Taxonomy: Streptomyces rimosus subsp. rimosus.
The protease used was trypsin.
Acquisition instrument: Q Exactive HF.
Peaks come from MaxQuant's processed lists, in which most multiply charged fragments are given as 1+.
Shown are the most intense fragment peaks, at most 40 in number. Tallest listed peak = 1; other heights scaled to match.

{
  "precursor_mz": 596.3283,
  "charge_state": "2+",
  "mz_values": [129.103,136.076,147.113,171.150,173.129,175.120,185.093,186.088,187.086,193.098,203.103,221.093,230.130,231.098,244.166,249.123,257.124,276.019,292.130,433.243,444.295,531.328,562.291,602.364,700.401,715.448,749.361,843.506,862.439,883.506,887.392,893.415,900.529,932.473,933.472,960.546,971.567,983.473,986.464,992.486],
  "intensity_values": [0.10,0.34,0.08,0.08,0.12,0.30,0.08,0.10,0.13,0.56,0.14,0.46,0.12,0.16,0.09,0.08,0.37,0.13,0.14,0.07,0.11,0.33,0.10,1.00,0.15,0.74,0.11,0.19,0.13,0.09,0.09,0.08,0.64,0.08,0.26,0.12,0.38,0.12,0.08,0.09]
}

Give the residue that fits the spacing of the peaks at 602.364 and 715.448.
With a residue mass of 113.084, leucine or isoleucine (L/I) matches the gap of 113.084.

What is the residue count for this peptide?
Residue count: 12.

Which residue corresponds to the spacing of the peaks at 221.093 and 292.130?
Peak-to-peak difference 71.037; matches alanine (A), residue mass 71.037.

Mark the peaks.
136.076: imm. Y; 175.120: y1; 186.088: int. GQ; 193.098: a2; 221.093: b2; 257.124: int. AGQ; 292.130: b3; 444.295: y4; 531.328: y5; 602.364: y6; 715.448: y7; 843.506: y8; 883.506: y9-17; 900.529: y9; 971.567: y10

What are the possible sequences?
  GYAGQIASGVLR (high, 99%)

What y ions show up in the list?
y1, y4, y5, y6, y7, y8, y9 and y10.